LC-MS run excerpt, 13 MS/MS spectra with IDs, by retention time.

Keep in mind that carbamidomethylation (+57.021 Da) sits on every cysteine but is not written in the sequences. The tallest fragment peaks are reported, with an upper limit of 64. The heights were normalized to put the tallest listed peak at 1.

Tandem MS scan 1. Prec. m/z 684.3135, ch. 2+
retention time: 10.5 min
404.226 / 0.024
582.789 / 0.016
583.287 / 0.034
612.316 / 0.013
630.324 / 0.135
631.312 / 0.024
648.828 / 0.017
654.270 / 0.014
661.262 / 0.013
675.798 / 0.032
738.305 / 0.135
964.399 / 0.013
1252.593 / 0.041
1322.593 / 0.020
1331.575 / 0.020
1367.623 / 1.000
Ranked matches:
#1 DRYTSDPETGAR (prob. 90%)
Observed mass: 1366.612 Da
Peak labels:
1367.623 → prec
630.324 → y6
738.305 → b6
1252.593 → y11
675.798 → prec-NH3^2+
404.226 → y4
612.316 → y6-H2O
964.399 → b8

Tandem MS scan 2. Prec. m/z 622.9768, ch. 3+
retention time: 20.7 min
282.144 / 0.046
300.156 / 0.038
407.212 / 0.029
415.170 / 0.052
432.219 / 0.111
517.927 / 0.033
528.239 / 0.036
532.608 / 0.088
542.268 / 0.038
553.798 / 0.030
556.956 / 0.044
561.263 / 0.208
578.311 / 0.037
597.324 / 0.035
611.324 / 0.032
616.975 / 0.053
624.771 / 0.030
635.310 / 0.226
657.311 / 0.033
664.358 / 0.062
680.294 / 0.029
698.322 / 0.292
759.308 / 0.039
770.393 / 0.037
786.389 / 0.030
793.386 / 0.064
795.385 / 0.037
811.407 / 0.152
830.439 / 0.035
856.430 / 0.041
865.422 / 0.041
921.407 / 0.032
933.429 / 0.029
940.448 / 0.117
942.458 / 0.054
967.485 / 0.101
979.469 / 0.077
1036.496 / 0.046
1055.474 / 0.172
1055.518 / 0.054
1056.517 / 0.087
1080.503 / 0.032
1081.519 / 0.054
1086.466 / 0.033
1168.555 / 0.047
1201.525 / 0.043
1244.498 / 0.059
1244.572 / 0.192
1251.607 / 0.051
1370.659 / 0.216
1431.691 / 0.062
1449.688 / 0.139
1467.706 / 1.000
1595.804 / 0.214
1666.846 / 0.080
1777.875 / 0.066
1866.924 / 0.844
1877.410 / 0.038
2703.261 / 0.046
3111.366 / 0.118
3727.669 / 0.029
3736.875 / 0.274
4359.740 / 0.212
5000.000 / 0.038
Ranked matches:
#1 AEAKPTTIDEIHEQER (prob. 99%)
Observed mass: 1865.909 Da
Peak labels:
1467.706 → y12
1866.924 → prec
698.322 → y5
635.310 → y10^2+
1370.659 → y11
1595.804 → y13
561.263 → y4
1055.474 → y8
811.407 → y6
1449.688 → y12-H2O
940.448 → y7
432.219 → y3
532.608 → y13^3+
1056.517 → b10
1666.846 → y14
1777.875 → y15-H2O
793.386 → y6-H2O
616.975 → prec-H2O^3+
1251.607 → y10-H2O
1168.555 → y9
282.144 → internal-PTT-H2O
300.156 → internal-PTT
528.239 → y8^2+
657.311 → internal-PTTIDE

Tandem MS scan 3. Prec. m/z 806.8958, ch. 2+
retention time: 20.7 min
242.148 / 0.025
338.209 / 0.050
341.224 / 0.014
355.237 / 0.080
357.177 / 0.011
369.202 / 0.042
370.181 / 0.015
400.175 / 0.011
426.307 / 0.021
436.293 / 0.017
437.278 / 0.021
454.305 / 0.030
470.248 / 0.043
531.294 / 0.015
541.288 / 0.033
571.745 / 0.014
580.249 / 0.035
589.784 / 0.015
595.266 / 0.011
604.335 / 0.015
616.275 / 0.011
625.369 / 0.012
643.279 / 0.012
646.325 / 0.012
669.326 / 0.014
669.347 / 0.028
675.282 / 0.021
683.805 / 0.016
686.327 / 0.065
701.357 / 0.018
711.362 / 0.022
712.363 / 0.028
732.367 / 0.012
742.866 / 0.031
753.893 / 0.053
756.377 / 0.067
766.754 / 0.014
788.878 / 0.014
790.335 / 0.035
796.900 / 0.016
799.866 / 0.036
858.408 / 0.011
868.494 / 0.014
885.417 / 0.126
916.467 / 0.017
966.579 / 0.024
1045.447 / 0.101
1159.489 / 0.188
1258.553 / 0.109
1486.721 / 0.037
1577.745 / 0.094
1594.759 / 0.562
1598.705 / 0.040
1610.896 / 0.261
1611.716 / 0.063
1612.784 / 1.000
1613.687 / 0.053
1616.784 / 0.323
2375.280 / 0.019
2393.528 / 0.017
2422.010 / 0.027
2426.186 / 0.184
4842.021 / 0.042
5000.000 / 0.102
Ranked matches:
#1 QLLVNCESQATGHR (prob. 99%)
Observed mass: 1611.777 Da
Peak labels:
1612.784 → prec
1159.489 → y10
885.417 → y8
1258.553 → y11
1045.447 → y9
355.237 → b3
756.377 → y7
686.327 → y12^2+
338.209 → b3-NH3
470.248 → y4
369.202 → y3
580.249 → y10^2+
541.288 → y5
742.866 → y13^2+
454.305 → b4
669.347 → y6
242.148 → b2
711.362 → b6-NH3
426.307 → a4
437.278 → b4-NH3
436.293 → b4-H2O
370.181 → y7-NH3^2+
571.745 → y10-NH3^2+

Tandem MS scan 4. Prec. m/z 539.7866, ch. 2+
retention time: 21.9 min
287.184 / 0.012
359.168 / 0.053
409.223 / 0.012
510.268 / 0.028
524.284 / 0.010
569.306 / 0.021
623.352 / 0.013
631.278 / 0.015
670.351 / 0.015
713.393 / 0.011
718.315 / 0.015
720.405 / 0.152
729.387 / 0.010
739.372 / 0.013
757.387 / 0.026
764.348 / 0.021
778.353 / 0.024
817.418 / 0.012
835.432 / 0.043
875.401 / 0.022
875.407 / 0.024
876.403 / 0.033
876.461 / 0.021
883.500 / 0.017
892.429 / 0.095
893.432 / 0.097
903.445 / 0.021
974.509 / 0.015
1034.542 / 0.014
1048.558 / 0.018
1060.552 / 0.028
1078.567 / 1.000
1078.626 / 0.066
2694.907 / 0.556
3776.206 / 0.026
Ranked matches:
#1 SRDPITSFR (prob. 99%)
Observed mass: 1077.559 Da
Peak labels:
1078.567 → prec
720.405 → y6
359.168 → b3
835.432 → y7
510.268 → y4
757.387 → b7
569.306 → b5
670.351 → b6
974.509 → y8-NH3
739.372 → b7-H2O
623.352 → y5
817.418 → y7-H2O
409.223 → y3
729.387 → a7

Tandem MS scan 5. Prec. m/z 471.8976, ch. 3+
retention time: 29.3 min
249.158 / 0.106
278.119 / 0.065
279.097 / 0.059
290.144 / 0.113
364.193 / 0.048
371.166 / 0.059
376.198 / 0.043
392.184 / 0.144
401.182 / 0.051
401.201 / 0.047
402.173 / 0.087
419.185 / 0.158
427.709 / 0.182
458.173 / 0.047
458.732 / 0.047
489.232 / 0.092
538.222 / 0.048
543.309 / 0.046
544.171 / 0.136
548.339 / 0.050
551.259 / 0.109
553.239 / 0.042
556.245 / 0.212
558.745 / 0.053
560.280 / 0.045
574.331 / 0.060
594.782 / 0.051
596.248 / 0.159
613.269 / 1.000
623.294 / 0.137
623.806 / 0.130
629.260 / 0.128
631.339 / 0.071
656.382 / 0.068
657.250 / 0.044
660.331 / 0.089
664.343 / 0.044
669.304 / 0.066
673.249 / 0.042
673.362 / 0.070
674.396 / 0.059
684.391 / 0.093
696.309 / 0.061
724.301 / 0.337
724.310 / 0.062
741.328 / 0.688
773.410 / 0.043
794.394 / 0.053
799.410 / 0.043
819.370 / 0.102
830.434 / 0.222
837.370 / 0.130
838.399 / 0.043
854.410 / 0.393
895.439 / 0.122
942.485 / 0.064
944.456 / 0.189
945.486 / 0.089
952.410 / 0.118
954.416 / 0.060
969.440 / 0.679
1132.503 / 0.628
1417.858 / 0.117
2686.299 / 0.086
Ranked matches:
#1 APLYDLQGHEDR (prob. 99%)
Observed mass: 1412.671 Da
Peak labels:
613.269 → y5
741.328 → y6
969.440 → y8
1132.503 → y9
854.410 → y7
724.301 → y6-NH3
556.245 → y4
427.709 → y7^2+
596.248 → y5-NH3
419.185 → y3
392.184 → internal-LYD
623.294 → y10^2+
952.410 → y8-NH3
290.144 → y2
489.232 → internal-PLYD
673.362 → b6
279.097 → internal-YD
371.166 → y6^2+
401.182 → y3-H2O
560.280 → b5

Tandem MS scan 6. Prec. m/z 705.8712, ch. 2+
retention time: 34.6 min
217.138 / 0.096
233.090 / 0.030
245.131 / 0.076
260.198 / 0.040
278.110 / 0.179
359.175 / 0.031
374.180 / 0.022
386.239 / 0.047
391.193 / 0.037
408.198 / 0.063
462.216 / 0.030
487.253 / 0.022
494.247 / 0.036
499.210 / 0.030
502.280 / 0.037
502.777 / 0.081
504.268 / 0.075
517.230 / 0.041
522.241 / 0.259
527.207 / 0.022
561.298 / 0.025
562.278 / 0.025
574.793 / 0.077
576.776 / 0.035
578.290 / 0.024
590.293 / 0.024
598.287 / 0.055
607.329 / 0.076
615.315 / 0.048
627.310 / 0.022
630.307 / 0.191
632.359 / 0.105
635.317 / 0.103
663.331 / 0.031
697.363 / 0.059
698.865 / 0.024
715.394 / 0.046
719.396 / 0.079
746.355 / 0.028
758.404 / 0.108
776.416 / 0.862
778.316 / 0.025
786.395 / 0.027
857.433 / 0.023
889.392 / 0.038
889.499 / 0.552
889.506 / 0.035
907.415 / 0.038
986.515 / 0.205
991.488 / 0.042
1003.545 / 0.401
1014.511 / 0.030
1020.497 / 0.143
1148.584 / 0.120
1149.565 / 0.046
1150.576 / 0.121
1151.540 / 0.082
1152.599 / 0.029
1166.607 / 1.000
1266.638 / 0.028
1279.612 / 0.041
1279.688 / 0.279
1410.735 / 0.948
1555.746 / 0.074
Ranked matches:
#1 MIYNIGSKDEIK (prob. 99%)
Observed mass: 1409.728 Da
Peak labels:
1166.607 → y10
1410.735 → prec
776.416 → y7
889.499 → y8
1003.545 → y9
1279.688 → y11
522.241 → b4
986.515 → y9-NH3
1148.584 → y10-H2O
758.404 → y7-H2O
632.359 → y5
635.317 → b5
217.138 → a2
1151.540 → b10
719.396 → y6
574.793 → y10-H2O^2+
245.131 → b2
607.329 → a5
504.268 → y4
408.198 → b3
697.363 → prec-NH3^2+
386.239 → internal-IGSK
1149.565 → y10-NH3
260.198 → y2
502.280 → y9^2+
494.247 → a4

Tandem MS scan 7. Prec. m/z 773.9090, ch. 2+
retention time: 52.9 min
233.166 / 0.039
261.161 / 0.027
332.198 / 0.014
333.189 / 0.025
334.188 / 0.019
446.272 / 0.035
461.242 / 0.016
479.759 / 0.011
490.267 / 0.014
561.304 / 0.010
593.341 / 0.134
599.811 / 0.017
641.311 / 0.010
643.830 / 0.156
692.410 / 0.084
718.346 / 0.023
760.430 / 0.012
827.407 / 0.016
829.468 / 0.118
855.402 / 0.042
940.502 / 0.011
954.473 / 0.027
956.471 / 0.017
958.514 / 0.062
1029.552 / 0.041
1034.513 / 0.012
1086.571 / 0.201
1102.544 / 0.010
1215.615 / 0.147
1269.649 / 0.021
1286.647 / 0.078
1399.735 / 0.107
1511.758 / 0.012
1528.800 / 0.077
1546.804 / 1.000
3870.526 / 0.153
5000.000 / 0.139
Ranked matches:
#1 FIAEGAEHVFITGR (prob. 90%)
#2 FLAEGAEHVFITGR (prob. 10%)
These differ only by I and L, which have the same mass.
Observed mass: 1545.803 Da
Peak labels, assuming the first:
1546.804 → prec
1086.571 → y10
643.830 → y12^2+
1215.615 → y11
593.341 → y5
829.468 → y7
1399.735 → y13
692.410 → y6
1286.647 → y12
958.514 → y8
855.402 → b8
1029.552 → y9
233.166 → a2
446.272 → y4
954.473 → b9
261.161 → b2
333.189 → y3
718.346 → b7
827.407 → a8
461.242 → b4
332.198 → b3
479.759 → y8^2+
940.502 → y8-H2O

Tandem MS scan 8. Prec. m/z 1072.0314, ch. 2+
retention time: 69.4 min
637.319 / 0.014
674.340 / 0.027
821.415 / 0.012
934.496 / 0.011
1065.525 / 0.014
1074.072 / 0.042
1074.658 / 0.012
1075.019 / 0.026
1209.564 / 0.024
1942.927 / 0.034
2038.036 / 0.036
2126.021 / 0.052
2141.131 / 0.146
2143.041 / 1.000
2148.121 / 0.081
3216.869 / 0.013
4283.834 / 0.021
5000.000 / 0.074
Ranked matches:
#1 SLTKDEFINGCLQDDFLK (prob. 90%)
Observed mass: 2142.048 Da
Peak labels:
2143.041 → prec
2038.036 → y17-H2O
1942.927 → y16
674.340 → b6
1209.564 → y10
637.319 → y5
821.415 → b7
934.496 → b8

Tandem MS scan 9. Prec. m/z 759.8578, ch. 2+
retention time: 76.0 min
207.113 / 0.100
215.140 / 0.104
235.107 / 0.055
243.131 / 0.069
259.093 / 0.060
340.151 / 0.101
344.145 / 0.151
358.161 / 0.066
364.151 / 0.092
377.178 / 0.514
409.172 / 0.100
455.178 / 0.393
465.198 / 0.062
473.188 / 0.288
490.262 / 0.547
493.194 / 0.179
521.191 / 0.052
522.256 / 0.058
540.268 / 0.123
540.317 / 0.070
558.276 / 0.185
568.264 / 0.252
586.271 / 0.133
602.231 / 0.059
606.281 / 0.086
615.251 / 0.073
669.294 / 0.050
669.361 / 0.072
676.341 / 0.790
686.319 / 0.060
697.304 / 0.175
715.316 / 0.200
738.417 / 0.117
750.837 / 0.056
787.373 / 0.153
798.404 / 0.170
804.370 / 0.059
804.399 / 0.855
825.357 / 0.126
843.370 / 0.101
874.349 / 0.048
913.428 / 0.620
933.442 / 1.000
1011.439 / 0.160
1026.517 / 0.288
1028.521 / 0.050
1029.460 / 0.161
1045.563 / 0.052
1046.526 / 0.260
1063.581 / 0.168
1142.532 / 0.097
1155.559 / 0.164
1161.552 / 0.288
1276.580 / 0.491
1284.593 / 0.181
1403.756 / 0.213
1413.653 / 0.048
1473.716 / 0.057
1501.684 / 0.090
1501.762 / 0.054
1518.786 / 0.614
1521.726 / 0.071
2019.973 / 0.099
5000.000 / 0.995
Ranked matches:
#1 EIDDLEQWISDR (prob. 99%)
Observed mass: 1517.701 Da
Peak labels:
933.442 → y7
804.399 → y6
676.341 → y5
490.262 → y4
377.178 → y3
1276.580 → y10
455.178 → b4-H2O
1161.552 → y9
473.188 → b4
1046.526 → y8
568.264 → b5-H2O
715.316 → b6
558.276 → a5
697.304 → b6-H2O
1029.460 → b8
1011.439 → b8-H2O
787.373 → y6-NH3
344.145 → internal-IDD
586.271 → b5
825.357 → b7-H2O
215.140 → a2
340.151 → b3-H2O
843.370 → b7
1142.532 → b9
243.131 → b2
358.161 → b3
1028.521 → y8-H2O

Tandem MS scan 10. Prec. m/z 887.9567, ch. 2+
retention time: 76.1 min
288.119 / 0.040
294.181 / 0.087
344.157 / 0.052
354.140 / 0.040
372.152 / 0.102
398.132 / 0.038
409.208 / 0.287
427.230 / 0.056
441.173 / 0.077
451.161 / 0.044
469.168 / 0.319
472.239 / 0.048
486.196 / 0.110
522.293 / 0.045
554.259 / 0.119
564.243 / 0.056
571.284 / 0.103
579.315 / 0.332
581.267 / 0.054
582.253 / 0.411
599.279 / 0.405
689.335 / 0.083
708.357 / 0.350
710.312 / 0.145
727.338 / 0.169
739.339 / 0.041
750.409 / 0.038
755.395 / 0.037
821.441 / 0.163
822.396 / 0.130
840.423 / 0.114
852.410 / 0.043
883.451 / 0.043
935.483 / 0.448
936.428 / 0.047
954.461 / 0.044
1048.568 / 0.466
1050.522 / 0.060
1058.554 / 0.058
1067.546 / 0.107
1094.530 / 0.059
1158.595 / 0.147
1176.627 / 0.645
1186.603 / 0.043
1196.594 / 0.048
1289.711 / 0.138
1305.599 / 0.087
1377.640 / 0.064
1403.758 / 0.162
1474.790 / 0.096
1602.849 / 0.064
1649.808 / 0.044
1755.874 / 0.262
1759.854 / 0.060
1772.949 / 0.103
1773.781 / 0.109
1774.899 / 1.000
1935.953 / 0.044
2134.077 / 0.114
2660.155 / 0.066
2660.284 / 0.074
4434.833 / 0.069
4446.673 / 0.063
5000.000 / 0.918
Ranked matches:
#1 GDGAANIQLNIEGIDFK (prob. 99%)
Observed mass: 1773.899 Da
Peak labels:
1774.899 → prec
1176.627 → y10
1048.568 → y9
935.483 → y8
582.253 → b7-NH3
599.279 → b7
708.357 → y6
579.315 → y5
469.168 → b6-NH3
409.208 → y3
727.338 → b8
821.441 → y7
1403.758 → y12
710.312 → b8-NH3
1289.711 → y11
840.423 → b9
486.196 → b6
1067.546 → b11
571.284 → a7
372.152 → b5
1474.790 → y13
294.181 → y2
1602.849 → y15
1050.522 → b11-NH3
427.230 → internal-ANIQ
581.267 → b7-H2O
344.157 → a5
1196.594 → b12
522.293 → y4
954.461 → b10
354.140 → b5-H2O

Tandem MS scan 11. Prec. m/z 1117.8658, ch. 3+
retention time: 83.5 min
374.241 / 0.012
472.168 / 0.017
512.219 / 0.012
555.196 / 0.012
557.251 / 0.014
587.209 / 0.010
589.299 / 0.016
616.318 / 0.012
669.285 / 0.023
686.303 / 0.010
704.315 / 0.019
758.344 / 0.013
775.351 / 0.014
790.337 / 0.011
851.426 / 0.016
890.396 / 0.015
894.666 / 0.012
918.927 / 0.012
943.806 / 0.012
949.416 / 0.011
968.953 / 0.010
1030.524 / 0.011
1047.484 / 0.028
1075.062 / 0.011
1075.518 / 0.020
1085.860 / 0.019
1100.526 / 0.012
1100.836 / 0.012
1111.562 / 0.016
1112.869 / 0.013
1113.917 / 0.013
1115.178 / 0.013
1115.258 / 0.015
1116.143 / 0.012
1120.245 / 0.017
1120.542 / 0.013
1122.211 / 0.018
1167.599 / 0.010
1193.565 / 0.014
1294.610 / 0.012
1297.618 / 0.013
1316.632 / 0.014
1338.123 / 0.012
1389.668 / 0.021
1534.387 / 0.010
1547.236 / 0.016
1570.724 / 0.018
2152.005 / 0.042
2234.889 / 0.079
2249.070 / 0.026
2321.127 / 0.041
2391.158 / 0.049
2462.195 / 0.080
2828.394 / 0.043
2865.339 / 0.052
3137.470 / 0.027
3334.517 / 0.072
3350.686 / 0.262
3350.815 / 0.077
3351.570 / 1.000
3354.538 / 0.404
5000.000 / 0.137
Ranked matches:
#1 TLASDSEWAAAVDVVGSHYVGSSIASDCAALNK (prob. 90%)
Observed mass: 3350.576 Da
Peak labels:
3351.570 → prec
2462.195 → y25
2391.158 → y24
3137.470 → y31
2249.070 → y22
1075.518 → y21^2+
704.315 → b7
890.396 → b8
557.251 → b6-H2O
918.927 → y18^2+
374.241 → y3
686.303 → b7-H2O

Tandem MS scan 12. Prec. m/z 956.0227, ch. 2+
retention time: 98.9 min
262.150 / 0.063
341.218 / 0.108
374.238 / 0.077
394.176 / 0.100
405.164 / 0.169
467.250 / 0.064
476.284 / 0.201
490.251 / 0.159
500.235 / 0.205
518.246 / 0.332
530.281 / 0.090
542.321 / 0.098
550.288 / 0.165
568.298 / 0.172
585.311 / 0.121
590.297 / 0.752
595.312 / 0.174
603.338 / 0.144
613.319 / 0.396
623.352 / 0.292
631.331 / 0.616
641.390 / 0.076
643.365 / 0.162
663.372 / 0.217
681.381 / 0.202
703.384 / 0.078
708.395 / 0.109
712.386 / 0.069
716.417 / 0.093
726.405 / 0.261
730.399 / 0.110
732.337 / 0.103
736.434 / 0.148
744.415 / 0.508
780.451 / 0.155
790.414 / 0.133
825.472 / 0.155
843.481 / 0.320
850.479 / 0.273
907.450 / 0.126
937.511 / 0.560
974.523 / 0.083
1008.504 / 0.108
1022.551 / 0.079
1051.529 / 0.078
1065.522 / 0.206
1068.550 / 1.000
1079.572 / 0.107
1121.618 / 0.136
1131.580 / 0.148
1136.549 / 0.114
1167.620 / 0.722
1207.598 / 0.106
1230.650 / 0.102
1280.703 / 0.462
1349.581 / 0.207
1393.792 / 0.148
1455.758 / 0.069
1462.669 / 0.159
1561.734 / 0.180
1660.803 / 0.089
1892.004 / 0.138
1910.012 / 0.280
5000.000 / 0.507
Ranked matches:
#1 (pyro)-QILETLVNNLSIPVSCK (prob. 99%)
Observed mass: 1910.031 Da
Peak labels:
590.297 → y5
663.372 → b6-H2O
681.381 → b6
568.298 → b5
550.288 → b5-H2O
780.451 → b7
1131.580 → y10
1121.618 → b10
790.414 → y7
1230.650 → y11
394.176 → y3
703.384 → y6
467.250 → b4

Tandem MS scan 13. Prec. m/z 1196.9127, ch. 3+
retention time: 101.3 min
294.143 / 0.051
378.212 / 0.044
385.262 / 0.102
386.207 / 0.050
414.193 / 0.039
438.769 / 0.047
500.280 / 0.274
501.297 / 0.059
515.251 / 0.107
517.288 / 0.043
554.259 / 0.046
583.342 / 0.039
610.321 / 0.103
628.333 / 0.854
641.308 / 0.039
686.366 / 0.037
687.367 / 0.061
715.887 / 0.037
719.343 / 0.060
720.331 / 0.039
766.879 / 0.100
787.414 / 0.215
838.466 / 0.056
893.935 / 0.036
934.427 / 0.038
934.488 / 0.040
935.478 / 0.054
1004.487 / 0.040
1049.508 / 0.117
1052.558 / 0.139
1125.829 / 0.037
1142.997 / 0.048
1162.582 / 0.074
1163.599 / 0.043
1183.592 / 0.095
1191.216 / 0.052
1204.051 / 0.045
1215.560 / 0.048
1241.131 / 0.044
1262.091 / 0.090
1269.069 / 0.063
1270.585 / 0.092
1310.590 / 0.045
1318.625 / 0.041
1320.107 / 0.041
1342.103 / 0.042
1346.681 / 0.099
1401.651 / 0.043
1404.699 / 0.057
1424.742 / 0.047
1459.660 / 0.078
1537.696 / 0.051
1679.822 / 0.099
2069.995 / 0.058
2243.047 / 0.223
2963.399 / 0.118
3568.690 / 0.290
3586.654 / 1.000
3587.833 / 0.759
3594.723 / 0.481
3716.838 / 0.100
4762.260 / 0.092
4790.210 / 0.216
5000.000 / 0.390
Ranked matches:
#1 TLDGQIPLDVMYGDIDYFQNQLDFTWDPIR (prob. 99%)
Observed mass: 3587.716 Da
Peak labels:
628.333 → b6
500.280 → y4
2243.047 → y18
787.414 → y6
1052.558 → b10
1049.508 → y8
515.251 → b5
610.321 → b6-H2O
385.262 → y3
766.879 → y12^2+
1346.681 → b12
1679.822 → y13
1183.592 → b11
1162.582 → y9
1269.069 → y20^2+
719.343 → internal-PLDVMY
1404.699 → y11
838.466 → b8
935.478 → b9-H2O
1191.216 → prec-NH3^3+
1318.625 → y21^2+
934.488 → y7
686.366 → y5

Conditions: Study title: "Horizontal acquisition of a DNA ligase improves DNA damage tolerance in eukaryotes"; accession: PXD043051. organism=Adineta vaga. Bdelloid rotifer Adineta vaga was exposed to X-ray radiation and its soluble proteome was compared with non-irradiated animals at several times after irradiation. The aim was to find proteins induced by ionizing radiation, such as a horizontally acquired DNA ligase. Experimental condition: material: whole animal soluble protein extract. Digest: trypsin. Instrument: timsTOF Pro.